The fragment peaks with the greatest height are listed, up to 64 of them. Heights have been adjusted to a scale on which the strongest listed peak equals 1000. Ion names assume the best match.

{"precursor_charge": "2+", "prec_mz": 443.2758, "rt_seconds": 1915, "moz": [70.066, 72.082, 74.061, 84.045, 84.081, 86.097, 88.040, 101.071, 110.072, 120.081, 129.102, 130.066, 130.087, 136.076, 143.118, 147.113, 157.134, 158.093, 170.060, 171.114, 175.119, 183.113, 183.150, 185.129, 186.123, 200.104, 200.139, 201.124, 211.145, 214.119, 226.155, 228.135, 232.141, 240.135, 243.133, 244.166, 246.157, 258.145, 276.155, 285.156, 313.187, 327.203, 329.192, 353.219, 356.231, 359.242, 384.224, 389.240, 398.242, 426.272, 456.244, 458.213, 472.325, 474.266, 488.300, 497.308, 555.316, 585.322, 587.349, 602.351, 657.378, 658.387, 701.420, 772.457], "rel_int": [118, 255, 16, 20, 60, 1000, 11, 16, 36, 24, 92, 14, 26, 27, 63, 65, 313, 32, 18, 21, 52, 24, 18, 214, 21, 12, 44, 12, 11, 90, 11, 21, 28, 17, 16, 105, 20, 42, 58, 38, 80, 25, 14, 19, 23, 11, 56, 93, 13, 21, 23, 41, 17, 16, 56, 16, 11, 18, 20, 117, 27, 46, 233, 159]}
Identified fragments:
72.082: immonium V
84.045: immonium E-H2O
84.081: immonium K-NH3
86.097: immonium L/I
129.102: y_1-H2O
130.087: y_1-NH3
143.118: int(AV-CO)
147.113: y_1
157.134: a_2
171.114: int(AV)
185.129: b_2
186.123: int(VN-CO)
214.119: int(VN)
243.133: int(LE)
258.145: y_2-H2O
276.155: y_2
285.156: int(AVN)
313.187: int(VNV)
327.203: int(NVL)
384.224: int(AVNV)
389.240: y_3
398.242: b_4
426.272: int(VNVL)
456.244: int(NVLE)
497.308: b_5
585.322: y_5-NH3
602.351: y_5
701.420: y_6
772.457: y_7
Assignment: LAVNVLEK
Confidence in the match: confident, 99%
Modified residues: none; Formula: C40H72N10O12; Calculated monoisotopic mass: 884.5331 Da; Precursor error: +4.4 ppm; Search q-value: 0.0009; Observed mass: 884.537 Da

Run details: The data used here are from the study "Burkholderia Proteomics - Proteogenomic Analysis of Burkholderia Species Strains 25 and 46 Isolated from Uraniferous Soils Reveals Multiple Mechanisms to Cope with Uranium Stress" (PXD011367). The sample was taken from Burkholderia sp. H5.7(2011). Recorded for this sample: strain: SRS-46; genome: SAMN08567954; material: cells; treatment: untreated (no uranium); dose: 0 µM uranium; time: 1 day; medium: 4 M medium with 0.04% yeast extract. The sample was digested using trypsin. Mass spectrometer used: Q Exactive.